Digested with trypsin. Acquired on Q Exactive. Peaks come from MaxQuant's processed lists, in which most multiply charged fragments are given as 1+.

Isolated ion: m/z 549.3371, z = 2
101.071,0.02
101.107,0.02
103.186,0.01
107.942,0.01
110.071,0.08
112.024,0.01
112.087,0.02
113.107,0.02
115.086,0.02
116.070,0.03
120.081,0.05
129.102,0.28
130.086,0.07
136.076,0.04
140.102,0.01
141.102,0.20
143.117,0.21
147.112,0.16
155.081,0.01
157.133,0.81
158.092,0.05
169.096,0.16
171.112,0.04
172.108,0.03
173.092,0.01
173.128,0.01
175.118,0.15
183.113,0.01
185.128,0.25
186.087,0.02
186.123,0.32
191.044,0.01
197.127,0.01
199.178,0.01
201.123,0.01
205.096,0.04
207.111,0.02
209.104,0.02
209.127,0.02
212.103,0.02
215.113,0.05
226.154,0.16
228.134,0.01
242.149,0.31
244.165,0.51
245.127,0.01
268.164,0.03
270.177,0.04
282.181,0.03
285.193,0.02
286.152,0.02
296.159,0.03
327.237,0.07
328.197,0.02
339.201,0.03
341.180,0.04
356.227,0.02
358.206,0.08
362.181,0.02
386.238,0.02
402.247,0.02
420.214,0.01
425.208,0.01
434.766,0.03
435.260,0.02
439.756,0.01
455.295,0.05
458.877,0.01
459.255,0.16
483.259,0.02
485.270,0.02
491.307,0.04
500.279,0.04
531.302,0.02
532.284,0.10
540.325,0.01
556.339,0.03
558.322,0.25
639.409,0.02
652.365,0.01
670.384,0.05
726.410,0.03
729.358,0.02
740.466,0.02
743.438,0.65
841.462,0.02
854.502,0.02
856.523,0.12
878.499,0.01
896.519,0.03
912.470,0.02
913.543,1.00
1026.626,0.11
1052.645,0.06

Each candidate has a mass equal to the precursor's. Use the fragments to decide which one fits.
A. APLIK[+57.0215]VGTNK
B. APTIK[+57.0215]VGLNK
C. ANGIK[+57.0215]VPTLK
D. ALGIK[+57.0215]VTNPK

D

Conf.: very likely
Fragment matches: 913.543 y(8) | 157.133 a(2) | 743.438 y(6) | 244.165 y(2) | 242.149 b(3) | 129.102 y(1)-18 | 558.322 y(5) | 185.128 b(2) | 143.117 internal LG-28 | 226.154 y(2)-18 | 459.255 y(4) | 147.112 y(1) | 856.523 y(7) | 1026.626 y(9) | 358.206 y(3) | 130.086 y(1)-17 | 455.295 internal GIK[+57.0215]V | 500.279 internal K[+57.0215]VTN | 171.112 internal LG | 341.180 y(3)-17 | 896.519 y(8)-17 | 726.410 y(6)-17 | 212.103 internal NP | 285.193 internal K[+57.0215]V | 101.107 K immonium | 854.502 b(8) | 740.466 b(7) | 356.227 internal GIK[+57.0215] | 386.238 internal K[+57.0215]VT | 540.325 p-18^2 | 173.128 internal VT-28 | 201.123 internal VT | 183.113 internal VT-18